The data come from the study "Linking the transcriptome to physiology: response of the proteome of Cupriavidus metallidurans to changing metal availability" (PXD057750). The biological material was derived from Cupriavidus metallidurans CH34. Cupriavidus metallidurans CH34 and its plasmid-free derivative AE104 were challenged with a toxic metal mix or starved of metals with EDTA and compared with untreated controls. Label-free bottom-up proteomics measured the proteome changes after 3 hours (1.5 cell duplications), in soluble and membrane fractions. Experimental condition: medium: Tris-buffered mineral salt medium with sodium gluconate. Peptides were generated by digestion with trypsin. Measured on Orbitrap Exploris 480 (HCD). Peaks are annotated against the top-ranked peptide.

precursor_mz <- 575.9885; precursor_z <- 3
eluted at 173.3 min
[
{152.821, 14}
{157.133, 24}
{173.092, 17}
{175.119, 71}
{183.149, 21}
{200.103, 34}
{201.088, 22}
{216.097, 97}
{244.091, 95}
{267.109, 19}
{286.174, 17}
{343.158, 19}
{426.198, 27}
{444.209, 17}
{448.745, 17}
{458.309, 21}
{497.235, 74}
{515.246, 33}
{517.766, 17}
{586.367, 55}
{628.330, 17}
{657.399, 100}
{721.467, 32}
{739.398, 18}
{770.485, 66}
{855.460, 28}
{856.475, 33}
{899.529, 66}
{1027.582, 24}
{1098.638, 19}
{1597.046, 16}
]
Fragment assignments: 175.119 [y1 +R] | 458.309 [y4 +AIV] | 586.367 [y5 +Q] | 657.399 [y6 +A] | 770.485 [y7 +L] | 899.529 [y8 +E] | 1027.582 [y9 +Q] | 1098.638 [y10 +A] | 244.091 [b2 +(cam)-DA] | 343.158 [b3 +V] | 444.209 [b4 +T] | 515.246 [b5 +A] | 628.330 [b6 +L] | 426.198 [b4-H2O] | 497.235 [b5-H2O] | 216.097 [a2] | 173.092 [int. TA] | 200.103 [int. AQ] | 286.174 [int. TAL]
Peptide: (cam)-DAVTALAQELAQAIVR
Assignment confidence: moderate, 65%
Lower-ranked matches: D(cam)AVTALAQELAQAIVR (very low, 10%); other (very low, 25%)
Same sequence; the site is what is uncertain.
Neutral mass: 1724.944 Da